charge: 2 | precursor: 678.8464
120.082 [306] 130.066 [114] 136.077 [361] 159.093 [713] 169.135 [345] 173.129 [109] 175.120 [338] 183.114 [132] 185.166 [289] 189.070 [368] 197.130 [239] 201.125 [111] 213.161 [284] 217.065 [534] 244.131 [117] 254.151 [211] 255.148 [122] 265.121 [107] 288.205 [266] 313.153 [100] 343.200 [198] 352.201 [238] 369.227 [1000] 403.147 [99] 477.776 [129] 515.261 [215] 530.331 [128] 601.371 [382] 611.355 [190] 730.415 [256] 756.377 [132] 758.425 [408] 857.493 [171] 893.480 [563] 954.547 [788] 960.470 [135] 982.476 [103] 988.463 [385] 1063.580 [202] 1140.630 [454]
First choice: M[+15.9949]S[-18.0106]WPVFLEPPR
Match probability: 90%
Modifications: oxidation on M1 and dehydration on S2
Molecular formula: C65H93N15O15S
Precursor mass error: +6.3 ppm
Share of listed intensity explained: 61%
Residues whose order the peaks leave open: M1-S2, L7-E8
Fragment annotation: immonium F (120.082), immonium W (159.093), internal PV-CO (169.135), y_1 (175.120), a_2 (189.070), internal PV (197.130), b_2 (217.065), y_2-NH3 (255.148), y_3-NH3 (352.201), y_3 (369.227), b_3 (403.147), y_8++ (477.776), y_5 (611.355), y_6 (758.425), y_7 (857.493), y_8 (954.547), a_8 (960.470), b_8 (988.463), y_9 (1140.630)

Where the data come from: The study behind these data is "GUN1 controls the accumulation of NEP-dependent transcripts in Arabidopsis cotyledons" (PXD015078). The sample comes from Arabidopsis thaliana. For digestion, trypsin was used. Run on Q Exactive.